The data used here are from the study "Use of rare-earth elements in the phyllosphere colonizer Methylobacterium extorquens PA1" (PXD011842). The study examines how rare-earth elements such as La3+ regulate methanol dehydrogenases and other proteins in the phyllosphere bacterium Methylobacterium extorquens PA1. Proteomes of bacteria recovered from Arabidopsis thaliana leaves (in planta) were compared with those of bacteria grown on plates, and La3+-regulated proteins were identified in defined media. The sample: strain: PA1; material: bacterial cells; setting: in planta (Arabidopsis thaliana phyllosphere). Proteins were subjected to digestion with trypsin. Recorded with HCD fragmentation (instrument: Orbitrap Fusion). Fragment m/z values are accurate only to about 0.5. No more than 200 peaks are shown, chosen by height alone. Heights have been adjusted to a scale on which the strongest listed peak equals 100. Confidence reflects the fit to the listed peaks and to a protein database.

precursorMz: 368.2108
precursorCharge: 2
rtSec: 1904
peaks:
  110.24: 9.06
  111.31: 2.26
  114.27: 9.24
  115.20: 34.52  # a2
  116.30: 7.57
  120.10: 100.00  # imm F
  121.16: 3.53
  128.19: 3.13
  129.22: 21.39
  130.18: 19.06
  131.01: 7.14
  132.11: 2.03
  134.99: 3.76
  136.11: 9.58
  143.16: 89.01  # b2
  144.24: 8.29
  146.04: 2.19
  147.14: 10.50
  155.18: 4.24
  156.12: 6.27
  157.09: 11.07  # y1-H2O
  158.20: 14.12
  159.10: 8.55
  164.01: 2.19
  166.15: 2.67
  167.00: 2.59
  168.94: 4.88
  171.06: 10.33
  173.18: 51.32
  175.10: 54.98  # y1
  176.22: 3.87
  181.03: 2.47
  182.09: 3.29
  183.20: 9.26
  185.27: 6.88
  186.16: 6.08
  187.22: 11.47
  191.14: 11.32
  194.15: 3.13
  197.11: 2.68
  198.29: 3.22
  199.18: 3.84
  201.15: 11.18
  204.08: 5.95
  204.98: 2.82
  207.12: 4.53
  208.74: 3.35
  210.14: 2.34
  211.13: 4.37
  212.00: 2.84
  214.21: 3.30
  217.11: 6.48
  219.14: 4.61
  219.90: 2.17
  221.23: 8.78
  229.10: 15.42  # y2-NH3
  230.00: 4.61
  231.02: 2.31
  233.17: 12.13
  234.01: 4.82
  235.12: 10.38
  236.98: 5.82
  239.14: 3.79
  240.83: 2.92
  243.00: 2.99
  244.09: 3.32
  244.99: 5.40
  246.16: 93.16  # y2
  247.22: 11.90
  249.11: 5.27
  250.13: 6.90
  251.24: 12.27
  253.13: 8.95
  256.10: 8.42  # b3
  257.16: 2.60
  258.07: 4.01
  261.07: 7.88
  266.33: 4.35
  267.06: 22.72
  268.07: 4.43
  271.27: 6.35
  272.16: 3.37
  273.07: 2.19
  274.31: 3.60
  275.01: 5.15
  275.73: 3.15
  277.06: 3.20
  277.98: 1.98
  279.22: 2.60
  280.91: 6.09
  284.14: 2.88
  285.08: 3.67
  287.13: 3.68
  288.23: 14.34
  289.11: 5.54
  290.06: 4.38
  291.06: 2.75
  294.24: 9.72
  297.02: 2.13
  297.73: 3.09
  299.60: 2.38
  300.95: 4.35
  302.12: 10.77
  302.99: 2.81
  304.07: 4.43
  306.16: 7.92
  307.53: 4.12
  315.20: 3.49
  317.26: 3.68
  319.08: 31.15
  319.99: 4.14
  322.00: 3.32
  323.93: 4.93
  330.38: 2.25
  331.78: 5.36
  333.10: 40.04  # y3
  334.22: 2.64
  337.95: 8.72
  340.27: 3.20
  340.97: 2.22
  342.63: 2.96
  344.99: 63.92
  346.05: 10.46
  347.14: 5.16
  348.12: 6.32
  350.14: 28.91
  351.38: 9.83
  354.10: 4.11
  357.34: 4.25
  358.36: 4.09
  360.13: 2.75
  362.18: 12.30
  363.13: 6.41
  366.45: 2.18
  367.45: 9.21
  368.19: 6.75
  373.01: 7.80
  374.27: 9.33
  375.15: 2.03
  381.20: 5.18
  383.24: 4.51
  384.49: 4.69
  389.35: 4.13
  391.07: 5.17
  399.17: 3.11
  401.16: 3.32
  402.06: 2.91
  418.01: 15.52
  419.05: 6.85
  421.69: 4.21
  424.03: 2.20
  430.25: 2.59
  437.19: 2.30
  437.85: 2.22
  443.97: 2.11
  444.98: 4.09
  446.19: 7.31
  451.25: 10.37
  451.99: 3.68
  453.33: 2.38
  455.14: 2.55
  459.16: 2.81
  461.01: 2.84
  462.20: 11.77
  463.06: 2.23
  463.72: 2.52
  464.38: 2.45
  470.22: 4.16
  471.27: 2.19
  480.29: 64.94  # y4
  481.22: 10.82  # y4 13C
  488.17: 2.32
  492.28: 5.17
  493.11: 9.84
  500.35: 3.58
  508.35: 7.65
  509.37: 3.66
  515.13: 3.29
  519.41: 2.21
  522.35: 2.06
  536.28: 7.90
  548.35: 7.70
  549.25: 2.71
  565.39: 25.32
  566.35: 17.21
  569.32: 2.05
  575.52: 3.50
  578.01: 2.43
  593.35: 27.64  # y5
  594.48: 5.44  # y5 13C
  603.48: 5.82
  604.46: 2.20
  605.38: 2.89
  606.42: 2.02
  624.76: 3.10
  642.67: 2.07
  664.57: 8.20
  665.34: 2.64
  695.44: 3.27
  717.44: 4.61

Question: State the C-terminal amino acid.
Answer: R, that is, arginine.

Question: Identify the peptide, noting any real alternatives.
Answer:
  AALFSAR, 0.99

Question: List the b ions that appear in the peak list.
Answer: b2 and b3.

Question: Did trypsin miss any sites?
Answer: There are none.

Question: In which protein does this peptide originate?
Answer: RNA 2',3'-cyclic phosphodiesterase (TK0001_1482, A0A2N9AL57), residues 156 to 162; number of other genes with the same peptide: 1.